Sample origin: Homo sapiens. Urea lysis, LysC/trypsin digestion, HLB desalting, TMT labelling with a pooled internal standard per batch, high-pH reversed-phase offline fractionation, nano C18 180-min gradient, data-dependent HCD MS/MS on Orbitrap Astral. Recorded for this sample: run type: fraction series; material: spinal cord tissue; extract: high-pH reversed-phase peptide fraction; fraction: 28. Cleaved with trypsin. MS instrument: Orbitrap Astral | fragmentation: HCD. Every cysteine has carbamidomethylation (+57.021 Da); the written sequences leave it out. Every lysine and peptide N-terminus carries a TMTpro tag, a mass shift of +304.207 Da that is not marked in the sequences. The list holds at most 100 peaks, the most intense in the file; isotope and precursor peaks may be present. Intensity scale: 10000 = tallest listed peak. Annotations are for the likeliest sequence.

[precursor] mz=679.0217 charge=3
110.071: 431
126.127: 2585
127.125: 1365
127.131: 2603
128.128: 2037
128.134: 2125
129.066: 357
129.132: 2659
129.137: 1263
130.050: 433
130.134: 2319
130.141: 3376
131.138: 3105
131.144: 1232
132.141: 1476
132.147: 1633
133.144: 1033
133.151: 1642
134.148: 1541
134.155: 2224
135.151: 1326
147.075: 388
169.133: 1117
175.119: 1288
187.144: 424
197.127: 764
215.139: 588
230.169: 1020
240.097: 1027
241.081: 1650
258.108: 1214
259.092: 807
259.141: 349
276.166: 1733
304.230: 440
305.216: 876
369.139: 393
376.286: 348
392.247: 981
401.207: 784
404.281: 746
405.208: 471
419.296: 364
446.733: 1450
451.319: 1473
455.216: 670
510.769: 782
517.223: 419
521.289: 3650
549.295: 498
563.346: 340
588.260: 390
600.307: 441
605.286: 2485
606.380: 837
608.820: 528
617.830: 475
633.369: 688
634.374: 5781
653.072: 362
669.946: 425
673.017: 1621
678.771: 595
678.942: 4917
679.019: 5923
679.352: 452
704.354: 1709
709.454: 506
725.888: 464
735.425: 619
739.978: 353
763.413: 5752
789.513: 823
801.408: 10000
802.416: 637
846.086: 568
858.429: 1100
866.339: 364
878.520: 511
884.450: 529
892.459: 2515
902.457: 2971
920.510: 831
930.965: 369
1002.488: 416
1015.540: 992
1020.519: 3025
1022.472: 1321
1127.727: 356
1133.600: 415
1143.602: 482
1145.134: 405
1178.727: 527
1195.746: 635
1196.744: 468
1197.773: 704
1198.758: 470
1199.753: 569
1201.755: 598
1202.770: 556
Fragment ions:
175.119,y1+ +R
276.166,y2+ +T
405.208,y3+ +E
605.286,y5+ +AE
704.354,y6+ +V
801.408,y7+ +P
401.207,y7++
902.457,y8+ +T
1015.540,y9+ +L
1143.602,y10+ +Q
392.247,b1+ +S
521.289,b2+ +E
634.374,b3+ +L
763.413,b4+ +E
892.459,b5+ +E
1020.519,b6+ +Q
1133.600,b7+ +L
259.141,y2-NH3+
517.223,y4-NH3+
588.260,y5-NH3+
884.450,y8-H2O+
606.380,a3+
735.425,a4+
673.017,precursor-H2O+++
679.019,precursor+++
169.133,internal-PV-CO
187.144,internal-LT-CO
197.127,internal-PV
215.139,internal-LT
240.097,internal-EQ-H2O
241.081,internal-EE-H2O
258.108,internal-EQ
259.092,internal-EE
305.216,intact tag
126.127,reporter
127.125,reporter
127.131,reporter
128.128,reporter
128.134,reporter
129.132,reporter
129.137,reporter
130.134,reporter
130.141,reporter
131.138,reporter
131.144,reporter
132.141,reporter
132.147,reporter
133.144,reporter
133.151,reporter
134.148,reporter
134.155,reporter
135.151,reporter
679.352,precursor+++ M+1
802.416,y7+ M+1
Call: SELEEQLTPVAEETR
Probability correct: 0.99
Modified residues: only the fixed ones; Chemical formula: C80[13C]7H144N20[15N]2O33; Intensity explained: 76%; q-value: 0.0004; Stretches of unproven order: A11-E12